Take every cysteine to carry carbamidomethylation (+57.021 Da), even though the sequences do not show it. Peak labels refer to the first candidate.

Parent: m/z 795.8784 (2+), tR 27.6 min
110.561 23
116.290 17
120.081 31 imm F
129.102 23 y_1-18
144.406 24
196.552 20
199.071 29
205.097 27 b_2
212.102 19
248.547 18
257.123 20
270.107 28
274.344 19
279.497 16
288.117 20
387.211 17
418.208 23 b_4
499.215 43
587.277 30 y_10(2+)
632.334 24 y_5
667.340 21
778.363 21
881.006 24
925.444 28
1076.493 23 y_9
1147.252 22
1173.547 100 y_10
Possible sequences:
#1 FGVNPSNNETQQQK - 0.90
PTMs: none
Chemical formula: C66H103N21O25
Explained intensity: 40%
Cleavages seen: 4 of 13
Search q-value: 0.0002
Measured neutral mass: 1589.742 Da

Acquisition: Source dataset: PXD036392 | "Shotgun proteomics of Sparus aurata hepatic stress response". Sample from Sparus aurata. Conditions of this sample: material: liver; trial: overcrowding; time: 54 days. enzyme=trypsin. Acquisition instrument: Q Exactive.